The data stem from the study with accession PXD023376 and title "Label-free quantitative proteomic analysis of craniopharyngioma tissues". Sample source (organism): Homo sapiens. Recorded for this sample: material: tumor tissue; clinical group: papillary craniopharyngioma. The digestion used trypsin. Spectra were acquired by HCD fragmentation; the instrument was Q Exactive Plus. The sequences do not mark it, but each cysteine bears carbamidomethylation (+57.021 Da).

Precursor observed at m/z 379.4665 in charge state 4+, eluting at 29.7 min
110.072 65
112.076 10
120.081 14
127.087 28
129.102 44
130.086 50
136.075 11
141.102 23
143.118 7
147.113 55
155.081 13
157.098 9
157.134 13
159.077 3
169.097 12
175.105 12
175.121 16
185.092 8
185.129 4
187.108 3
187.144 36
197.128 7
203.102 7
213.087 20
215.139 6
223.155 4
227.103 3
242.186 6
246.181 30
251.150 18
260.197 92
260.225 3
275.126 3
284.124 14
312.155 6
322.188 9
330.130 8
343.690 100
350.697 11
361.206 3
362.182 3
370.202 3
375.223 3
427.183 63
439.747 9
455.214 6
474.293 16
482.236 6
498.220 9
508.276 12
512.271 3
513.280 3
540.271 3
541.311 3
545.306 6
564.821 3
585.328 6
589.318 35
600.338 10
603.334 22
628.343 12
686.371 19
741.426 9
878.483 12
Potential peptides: {"TTLALHHLSSGHLK": 0.99}
Molecular formula: C67H111N21O19; Theoretical neutral mass: 1513.8365 Da; Cleavages seen: 10 of 13; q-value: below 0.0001; Protein match: ER membrane protein complex subunit 1 (EMC1, Q8N766); Protein positions: 149-162
Matched peaks:
110.072,Imm-H
129.102,y1-H2O
130.086,y1-NH3
147.113,y1
175.105,a2
185.092,b2-H2O
203.102,b2
242.186,y2-H2O
260.197,y2
322.188,internal-ALH
439.747,y8 2+
508.276,y9 2+
541.311,y5
564.821,y10 2+
600.338,y11 2+
628.343,y6
741.426,y7
878.483,y8